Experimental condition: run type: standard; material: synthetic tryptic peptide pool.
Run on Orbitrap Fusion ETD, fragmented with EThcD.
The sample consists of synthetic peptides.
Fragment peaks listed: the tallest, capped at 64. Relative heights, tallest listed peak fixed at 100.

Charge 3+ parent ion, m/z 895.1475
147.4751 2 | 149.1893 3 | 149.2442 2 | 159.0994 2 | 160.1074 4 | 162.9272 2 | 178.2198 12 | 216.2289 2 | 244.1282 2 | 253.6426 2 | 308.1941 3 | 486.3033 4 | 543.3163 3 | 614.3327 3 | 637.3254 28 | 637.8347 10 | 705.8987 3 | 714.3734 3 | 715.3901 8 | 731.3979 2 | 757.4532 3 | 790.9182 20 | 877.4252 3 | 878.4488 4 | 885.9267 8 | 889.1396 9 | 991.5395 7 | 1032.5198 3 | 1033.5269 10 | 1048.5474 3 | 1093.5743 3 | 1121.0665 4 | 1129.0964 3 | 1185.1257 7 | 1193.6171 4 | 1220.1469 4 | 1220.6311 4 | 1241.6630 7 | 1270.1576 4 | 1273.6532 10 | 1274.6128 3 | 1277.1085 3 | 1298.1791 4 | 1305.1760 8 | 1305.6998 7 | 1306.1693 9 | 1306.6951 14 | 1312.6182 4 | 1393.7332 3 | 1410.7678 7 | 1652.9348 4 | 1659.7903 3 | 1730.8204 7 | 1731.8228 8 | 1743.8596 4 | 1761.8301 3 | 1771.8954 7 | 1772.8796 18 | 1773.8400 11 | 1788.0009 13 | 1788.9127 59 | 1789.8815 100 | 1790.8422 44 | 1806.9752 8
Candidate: QGLQVLTHPEPPLPQGPYTEGVLGR
Confidence: 0.99
Modifications: none; Molecular formula: C121H191N33O36; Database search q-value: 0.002; Observed mass: 2682.421 Da; Stretches of unproven order: L6-T7, H8-E10, P11-L13, P14-Q15, E20-G24
Labelled peaks: z1 (159.0994), internal-PPL (308.1941), z5+H (486.3033), c5 (543.3163), z6 (614.3327), y12²⁺ (637.3254), b13²⁺ (705.8987), y7-NH3 (714.3734), z7 (715.3901), y7 (731.3979), c7 (757.4532), y15²⁺ (790.9182), y8-NH3 (877.4252), z8 (878.4488), parent-H2O³⁺ (889.1396), y9 (991.5395), z10 (1032.5198), z10+H (1033.5269), y10 (1048.5474), y21²⁺ (1129.0964), z22²⁺ (1185.1257), z23²⁺ (1241.6630), z24²⁺ (1270.1576), y12 (1273.6532), b13-NH3 (1393.7332), b13 (1410.7678), c15 (1652.9348), y17-H2O (1788.9127), y17-NH3 (1789.8815), c17 (1806.9752)